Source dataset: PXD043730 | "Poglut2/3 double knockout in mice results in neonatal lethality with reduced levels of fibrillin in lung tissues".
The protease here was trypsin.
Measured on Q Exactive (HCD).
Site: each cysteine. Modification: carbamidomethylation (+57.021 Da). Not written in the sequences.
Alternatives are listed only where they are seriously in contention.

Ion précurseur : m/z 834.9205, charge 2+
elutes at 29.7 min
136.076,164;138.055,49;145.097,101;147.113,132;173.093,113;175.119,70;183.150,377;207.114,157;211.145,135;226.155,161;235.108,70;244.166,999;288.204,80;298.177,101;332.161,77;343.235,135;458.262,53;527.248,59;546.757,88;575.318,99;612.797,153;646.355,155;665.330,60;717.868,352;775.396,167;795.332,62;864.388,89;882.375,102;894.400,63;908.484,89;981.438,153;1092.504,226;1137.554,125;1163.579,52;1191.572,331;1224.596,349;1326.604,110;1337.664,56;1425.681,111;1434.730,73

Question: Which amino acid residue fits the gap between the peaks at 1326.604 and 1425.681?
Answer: The interval measures 99.077 and matches valine (V), residue mass 99.068.

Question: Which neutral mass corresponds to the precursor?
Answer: Computed: 1667.826 Da. Method: (m/z − 1.00728) × 2.

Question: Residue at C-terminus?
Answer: Lysine [K].

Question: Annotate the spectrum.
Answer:
y1 +K: 147.113
y2 +P: 244.166
y3 +V: 343.235
y4 +D: 458.262
y8: 908.484
y11 +GGD: 1137.554
y12 +S: 1224.596
y12^2: 612.797
y13 +I: 1337.664
y14 +P: 1434.730
y14^2: 717.868
b2 +YA: 235.108
b3 +P: 332.161
b13: 1326.604
b14 +V: 1425.681
y2-18: 226.155
a2: 207.114
internal PI-28: 183.150
internal PI: 211.145
internal PIS: 298.177
internal PISGGD: 527.248
immonium Y: 136.076

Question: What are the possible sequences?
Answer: YAPISGGDHAEIDVPK
ID confidence: almost certain, 99%
Next best: none in contention

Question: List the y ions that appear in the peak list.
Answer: y1, y2, y3, y4, y8, y11, y12, y13 and y14.

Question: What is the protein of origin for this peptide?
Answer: Tenascin (Tnc, Q80YX1), residues 927 to 942.

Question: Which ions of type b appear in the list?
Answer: b2, b3, b13 and b14.